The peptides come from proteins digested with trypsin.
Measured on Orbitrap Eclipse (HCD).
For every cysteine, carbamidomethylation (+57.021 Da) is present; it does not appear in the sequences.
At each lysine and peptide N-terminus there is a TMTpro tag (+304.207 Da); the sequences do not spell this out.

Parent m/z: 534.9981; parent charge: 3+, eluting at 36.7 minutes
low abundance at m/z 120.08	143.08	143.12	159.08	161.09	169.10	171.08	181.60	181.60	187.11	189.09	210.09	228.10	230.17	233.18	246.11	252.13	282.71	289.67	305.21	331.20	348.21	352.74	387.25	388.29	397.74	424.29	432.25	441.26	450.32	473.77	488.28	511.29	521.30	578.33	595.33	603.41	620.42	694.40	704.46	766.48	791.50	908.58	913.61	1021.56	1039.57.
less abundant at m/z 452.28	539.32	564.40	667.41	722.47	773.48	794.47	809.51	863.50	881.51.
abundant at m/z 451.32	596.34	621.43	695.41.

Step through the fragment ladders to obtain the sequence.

The precursor ion at m/z 534.9981 carries charge 3+, so its neutral mass is 1601.972 Da.

Starting from water plus a proton (19.018), the y series reads from the C-terminus:
y1 451.32: +432.30 = K(+304.21)
y2 564.40: +113.08 = L/I
y3 621.43: +57.03 = G
y4 722.47: +101.04 = T
y5 809.51: +87.04 = S
y6 908.58: +99.07 = V
Subtracting the last y ion from MH+: 694.40 = an unassigned stretch

b series (read from the N-terminus; start 1.007, a proton):
b1 452.28: +451.27 = F with the terminal +304.21
b2 539.32: +87.04 = S
b3 596.34: +57.02 = G
b4 695.41: +99.07 = V
b5 794.47: +99.06 = V
b6 881.51: +87.04 = S
b8 1039.57: +158.06 = a gap that fits A + S, or G + T (order open)
Interval from the last b ion to the full peptide (MH+ less H2O): 545.40 = a gap that fits K(+304.21) + L/I (order open)

Result: FSGVVSTGLK, 1601.964 Da (calculated). The mass differences alone cannot distinguish L from I.

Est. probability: 0.99
Ions assigned: 695.41 = b_4; 451.32 = y_1; 596.34 = b_3; 621.43 = y_3; 564.40 = y_2; 794.47 = b_5; 667.41 = a_4; 809.51 = y_5; 722.47 = y_4; 863.50 = b_6-H2O; 452.28 = b_1; 539.32 = b_2; 881.51 = b_6; 1039.57 = b_8; 305.21 = tag ion; 228.10 = int STG-H2O; 171.08 = int ST-H2O; 578.33 = b_3-H2O; 766.48 = a_5; 282.71 = y_2++; 187.11 = int VS; 1021.56 = b_8-H2O; 908.58 = y_6; 161.09 = int ST-CO; 352.74 = y_4-H2O++; 169.10 = int VS-H2O; 791.50 = y_5-H2O; 189.09 = int ST; 424.29 = a_1; 521.30 = b_2-H2O; 159.08 = int TG; 120.08 = imm F; 246.11 = int STG; 704.46 = y_4-H2O; 603.41 = y_3-H2O